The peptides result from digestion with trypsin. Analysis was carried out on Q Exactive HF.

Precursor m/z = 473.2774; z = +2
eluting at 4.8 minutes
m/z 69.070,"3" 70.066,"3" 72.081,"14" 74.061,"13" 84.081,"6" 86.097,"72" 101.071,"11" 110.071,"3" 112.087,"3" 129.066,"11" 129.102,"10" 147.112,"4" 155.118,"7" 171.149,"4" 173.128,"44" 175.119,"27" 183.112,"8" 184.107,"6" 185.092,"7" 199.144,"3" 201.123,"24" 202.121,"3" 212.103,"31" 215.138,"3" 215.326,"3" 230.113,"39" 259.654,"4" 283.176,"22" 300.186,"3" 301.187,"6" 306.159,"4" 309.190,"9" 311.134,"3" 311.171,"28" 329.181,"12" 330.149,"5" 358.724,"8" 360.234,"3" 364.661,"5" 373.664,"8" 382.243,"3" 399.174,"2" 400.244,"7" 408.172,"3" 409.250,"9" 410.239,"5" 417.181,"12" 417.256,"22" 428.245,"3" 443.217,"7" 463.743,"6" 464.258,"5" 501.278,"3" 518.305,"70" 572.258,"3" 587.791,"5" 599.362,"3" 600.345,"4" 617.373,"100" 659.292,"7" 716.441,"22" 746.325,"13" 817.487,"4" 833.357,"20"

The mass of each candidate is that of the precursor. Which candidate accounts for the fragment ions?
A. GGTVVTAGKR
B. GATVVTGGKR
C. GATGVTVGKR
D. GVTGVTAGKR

Answer: B
Match counts for b and y ions: 2 for A, 14 for B, 8 for C and 2 for D.

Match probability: 99%
Peak labels: {"617.373": "y6", "518.305": "y5", "173.128": "internal TV-CO", "230.113": "b3", "212.103": "b3-H2O", "311.171": "b4-H2O", "175.119": "y1", "201.123": "internal TV", "716.441": "y7", "417.256": "y4", "72.081": "imm V", "74.061": "imm T", "329.181": "b4", "101.071": "a2", "129.066": "b2", "309.190": "y6^2+", "409.250": "y8^2+", "183.112": "internal TV-H2O", "358.724": "y7^2+", "400.244": "y8-H2O^2+", "301.187": "a4", "84.081": "imm K-NH3", "410.239": "b5-H2O", "171.149": "internal VV-CO", "600.345": "y6-NH3", "817.487": "y8", "259.654": "y5^2+", "112.087": "imm R-NH3", "300.186": "y6-H2O^2+", "501.278": "y5-NH3", "360.234": "y3", "202.121": "a3", "199.144": "internal VV", "599.362": "y6-H2O"}